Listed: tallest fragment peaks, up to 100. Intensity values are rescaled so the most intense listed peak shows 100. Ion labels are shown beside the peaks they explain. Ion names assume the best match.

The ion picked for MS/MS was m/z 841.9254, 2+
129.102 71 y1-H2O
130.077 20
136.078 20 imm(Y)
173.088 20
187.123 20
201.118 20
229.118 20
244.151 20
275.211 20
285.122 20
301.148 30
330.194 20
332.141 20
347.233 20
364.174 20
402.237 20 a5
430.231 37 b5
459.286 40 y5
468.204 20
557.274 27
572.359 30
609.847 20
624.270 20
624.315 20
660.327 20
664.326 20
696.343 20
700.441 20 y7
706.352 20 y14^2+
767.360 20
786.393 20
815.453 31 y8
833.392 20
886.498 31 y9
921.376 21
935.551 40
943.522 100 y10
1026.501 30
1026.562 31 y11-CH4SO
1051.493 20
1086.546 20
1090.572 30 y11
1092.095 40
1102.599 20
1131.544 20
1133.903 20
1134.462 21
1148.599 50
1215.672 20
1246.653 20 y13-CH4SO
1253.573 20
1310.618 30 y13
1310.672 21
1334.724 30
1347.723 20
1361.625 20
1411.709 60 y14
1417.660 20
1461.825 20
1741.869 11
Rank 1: ATVTGYM[Oxidation]GADQLGAALK
Estimated probability: 0.99
Mods: oxidation on M7; Chemical formula: C72H119N19O25S; Monoisotopic mass: 1681.8345 Da; Intensity explained: 36%; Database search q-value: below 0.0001; Neutral mass: 1681.836 Da

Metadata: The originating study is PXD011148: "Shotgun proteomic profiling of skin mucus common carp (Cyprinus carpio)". Source organism: Cyprinus carpio. Sample details: material: skin mucus; treatment: Ichthyophthirius multifiliis exposure by cohabitation; time: 9 days post-exposure; group: exposed 9 days. The proteins underwent trypsin digestion. Instrument used: TripleTOF 5600.